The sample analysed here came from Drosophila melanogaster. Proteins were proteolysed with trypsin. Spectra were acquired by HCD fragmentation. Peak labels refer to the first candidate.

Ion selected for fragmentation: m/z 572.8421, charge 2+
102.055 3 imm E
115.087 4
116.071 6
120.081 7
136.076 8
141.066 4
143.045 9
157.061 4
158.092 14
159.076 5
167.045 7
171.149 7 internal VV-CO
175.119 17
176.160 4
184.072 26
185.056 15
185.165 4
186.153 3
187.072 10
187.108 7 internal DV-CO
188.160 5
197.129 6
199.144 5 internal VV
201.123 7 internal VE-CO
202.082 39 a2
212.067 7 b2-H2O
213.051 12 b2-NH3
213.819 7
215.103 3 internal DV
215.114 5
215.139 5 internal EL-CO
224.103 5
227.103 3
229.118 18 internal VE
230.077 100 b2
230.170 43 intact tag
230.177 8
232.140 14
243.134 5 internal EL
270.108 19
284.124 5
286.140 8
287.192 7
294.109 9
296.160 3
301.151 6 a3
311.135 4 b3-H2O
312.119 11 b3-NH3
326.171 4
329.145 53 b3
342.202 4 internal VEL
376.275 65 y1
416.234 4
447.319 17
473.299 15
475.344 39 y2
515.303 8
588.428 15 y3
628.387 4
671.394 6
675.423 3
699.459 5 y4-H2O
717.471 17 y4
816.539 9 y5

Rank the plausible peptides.
  NDVVELVK[TMT6plex] 99%

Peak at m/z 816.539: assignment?
m/z: 816.539 | Ion: y5 | Description: the last 5 residues (VELVK), charge 1+

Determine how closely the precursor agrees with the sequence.
Referenced to the computed m/z of 572.8424, the error is -0.5 ppm.